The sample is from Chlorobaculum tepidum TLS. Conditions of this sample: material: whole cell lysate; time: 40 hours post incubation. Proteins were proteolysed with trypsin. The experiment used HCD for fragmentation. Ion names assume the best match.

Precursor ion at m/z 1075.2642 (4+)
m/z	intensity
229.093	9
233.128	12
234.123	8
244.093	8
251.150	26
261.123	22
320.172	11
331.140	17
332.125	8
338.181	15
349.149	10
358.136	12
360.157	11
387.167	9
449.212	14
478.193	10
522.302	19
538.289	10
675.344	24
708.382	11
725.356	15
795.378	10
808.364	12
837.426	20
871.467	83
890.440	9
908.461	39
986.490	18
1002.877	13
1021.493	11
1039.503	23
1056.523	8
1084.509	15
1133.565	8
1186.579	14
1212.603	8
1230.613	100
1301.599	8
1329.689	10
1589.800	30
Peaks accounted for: int NN at 229.093, int PY-CO at 233.128, int NE at 244.093, b2 at 251.150, int PY at 261.123, b3-H2O at 320.172, int FNS-H2O at 331.140, int EAM at 332.125, b3 at 338.181, int FNS at 349.149, int NNE at 358.136, int PFD at 360.157, int AWE at 387.167, int DPVH at 449.212, int NYAE at 478.193, b5 at 522.302, y4 at 538.289, y5 at 675.344, b6 at 708.382, int PVHDYL at 725.356, b7 at 837.426, y7 at 871.467, b8-H2O at 890.440, b8 at 908.461, y8 at 986.490, b9-H2O at 1021.493, b9 at 1039.503, y9 at 1133.565, b10 at 1186.579, y10-H2O at 1212.603, y10 at 1230.613, y11 at 1329.689, y13 at 1589.800
Best hit: IHSLAWEAMFNSFLQNYAEVNNEPYVPFDPVHDYLK
Certainty: good
PTMs: none
Calculated mass: 4297.0255 Da
Precursor mass error: +0.5 ppm
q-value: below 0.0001
Source protein: Hydrolase, haloacid dehalogenase-like family (CT1315, Q8KCU5)
Taxon: Chlorobaculum tepidum
Observed mass: 4297.028 Da
Order taken from the database: I1-H2, L4-A5, N11-E23, P24-Y25, P30-V31, D33-K36